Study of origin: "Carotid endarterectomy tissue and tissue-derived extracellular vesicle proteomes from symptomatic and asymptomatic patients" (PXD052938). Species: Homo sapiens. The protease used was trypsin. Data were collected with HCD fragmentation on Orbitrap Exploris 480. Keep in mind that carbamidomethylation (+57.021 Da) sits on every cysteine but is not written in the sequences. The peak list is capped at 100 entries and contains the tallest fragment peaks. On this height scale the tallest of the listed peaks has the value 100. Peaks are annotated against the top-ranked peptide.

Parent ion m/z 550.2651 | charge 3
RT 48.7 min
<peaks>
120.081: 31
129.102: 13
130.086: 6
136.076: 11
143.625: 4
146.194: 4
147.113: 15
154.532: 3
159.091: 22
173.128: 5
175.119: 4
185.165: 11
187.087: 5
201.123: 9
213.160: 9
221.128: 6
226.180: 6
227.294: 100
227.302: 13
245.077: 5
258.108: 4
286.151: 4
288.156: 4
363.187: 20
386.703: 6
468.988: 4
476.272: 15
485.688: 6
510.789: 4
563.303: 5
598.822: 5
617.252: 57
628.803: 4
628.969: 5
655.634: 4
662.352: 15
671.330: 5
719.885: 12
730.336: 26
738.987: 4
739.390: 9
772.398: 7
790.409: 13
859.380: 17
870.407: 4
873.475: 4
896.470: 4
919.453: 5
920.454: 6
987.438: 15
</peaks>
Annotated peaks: y1 +K = 147.113, y3 +SE = 363.187, y4 +I = 476.272, y5 +W = 662.352, y6 +Q = 790.409, y7 +E = 919.453, b2 +RE = 286.151, b5 +TDD = 617.252, b6 +L = 730.336, b7 +E = 859.380, b8 +Q = 987.438, y1-H2O = 129.102, y1-NH3 = 130.086, y6-H2O = 772.398, y6-H2O²⁺ = 386.703, IS-CO internal = 173.128, IS internal = 201.123, EQ internal = 258.108, imm(W) = 159.091
Shortlist:
* RETDDLEQWISEK, probability 0.99
Formula: C70H109N19O27; Theoretical neutral mass: 1647.7740 Da; Bond coverage: 8 of 12; Taxon: Homo sapiens; Measured neutral mass: 1647.773 Da; Order taken from the database: R1-E2, T3-D5, S11-E12